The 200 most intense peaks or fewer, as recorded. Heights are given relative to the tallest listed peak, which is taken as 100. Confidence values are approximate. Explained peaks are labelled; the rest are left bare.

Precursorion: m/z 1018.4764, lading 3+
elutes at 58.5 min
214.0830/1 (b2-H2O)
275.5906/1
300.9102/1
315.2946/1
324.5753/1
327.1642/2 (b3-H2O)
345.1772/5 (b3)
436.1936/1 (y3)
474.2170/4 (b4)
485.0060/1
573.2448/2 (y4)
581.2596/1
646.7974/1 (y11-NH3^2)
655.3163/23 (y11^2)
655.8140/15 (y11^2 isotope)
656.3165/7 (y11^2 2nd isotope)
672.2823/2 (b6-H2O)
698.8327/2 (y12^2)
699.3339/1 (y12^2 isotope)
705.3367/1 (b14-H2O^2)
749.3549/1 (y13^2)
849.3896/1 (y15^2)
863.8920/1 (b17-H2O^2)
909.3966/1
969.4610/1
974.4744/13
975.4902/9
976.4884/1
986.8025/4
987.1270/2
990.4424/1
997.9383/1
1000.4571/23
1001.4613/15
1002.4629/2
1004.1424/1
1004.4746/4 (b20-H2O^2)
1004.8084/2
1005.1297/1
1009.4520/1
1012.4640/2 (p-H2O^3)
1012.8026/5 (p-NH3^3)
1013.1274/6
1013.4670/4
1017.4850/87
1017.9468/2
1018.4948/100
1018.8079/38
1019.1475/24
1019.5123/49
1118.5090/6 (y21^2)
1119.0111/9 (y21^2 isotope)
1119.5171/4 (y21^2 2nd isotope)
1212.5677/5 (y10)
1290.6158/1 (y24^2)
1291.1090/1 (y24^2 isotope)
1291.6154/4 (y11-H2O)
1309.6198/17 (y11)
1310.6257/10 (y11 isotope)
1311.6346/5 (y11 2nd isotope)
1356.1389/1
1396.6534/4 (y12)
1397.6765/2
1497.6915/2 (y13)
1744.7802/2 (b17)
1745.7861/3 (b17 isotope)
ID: [Carbamyl]-STLESEKPGSPEAAETSPPSNIIDHC[Carbamidomethyl]EK (0.90)
Modifications: carbamylation on the N-terminus and carbamidomethylation on C26 | Elemental formula: C126H201N35O51S | Calculated mass: 3052.3931 Da | Intensity explained: 28% | Species: Homo sapiens

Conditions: The sample was obtained from Homo sapiens. Sample details: strain: U2OS; treatment: hydroxyurea; time: 2 h; extract: His10-SUMO-2 conjugate purification (denaturing). Proteolytic enzyme: trypsin. Acquired with HCD fragmentation.